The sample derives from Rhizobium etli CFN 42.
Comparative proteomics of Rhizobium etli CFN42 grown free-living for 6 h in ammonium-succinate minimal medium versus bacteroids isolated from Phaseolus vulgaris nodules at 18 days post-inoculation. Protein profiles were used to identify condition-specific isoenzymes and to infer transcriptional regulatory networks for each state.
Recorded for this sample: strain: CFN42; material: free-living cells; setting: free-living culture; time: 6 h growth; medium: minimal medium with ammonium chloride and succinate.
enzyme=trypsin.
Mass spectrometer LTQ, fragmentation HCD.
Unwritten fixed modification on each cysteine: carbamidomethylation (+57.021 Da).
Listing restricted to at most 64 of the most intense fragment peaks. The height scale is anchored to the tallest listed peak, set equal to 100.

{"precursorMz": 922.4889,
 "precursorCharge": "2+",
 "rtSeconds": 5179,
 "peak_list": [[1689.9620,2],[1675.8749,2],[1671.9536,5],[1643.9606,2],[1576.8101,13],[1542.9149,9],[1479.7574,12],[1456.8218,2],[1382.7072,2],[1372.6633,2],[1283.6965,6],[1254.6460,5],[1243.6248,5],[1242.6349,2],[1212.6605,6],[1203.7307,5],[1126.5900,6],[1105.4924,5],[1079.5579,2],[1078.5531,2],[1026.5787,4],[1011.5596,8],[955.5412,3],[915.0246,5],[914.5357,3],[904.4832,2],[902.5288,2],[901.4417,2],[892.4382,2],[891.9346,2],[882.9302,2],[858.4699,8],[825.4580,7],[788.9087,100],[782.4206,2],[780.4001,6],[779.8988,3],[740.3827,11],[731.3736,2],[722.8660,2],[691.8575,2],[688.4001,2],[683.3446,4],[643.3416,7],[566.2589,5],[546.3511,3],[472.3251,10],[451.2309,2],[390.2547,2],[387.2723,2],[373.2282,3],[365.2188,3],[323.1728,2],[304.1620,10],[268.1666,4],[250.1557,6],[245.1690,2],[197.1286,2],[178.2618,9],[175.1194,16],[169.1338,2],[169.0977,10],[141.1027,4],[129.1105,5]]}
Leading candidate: APVPPQQDSVHTDLALR (confidence 99%)
Modified residues: none
Elemental formula: C80H130N24O26
Error: +2.4 ppm
Share of listed intensity explained: 65%
Bond coverage: 11 of 16
Source protein: Bifunctional protein PutA (putA, Q2JYR2)
Position in protein: 1037-1053
Precursor neutral mass: 1842.963 Da
Fragment ions:
141.1027 → a2
169.0977 → b2
169.1338 → int(PV-CO)
175.1194 → y1
197.1286 → int(PV)
250.1557 → b3-H2O
268.1666 → b3
323.1728 → int(PPQ)
365.2188 → b4
451.2309 → int(PPQQ)
472.3251 → y4
566.2589 → int(PPQQD)
683.3446 → y12-NH3²⁺
688.4001 → y6
691.8575 → y12²⁺
731.3736 → y13-H2O²⁺
740.3827 → y13²⁺
779.8988 → y14-H2O²⁺
780.4001 → y14-NH3²⁺
788.9087 → y14²⁺
825.4580 → y7
1011.5596 → y9
1126.5900 → y10
1254.6460 → y11
1372.6633 → b13
1382.7072 → y12
1479.7574 → y13
1576.8101 → y14
1675.8749 → y15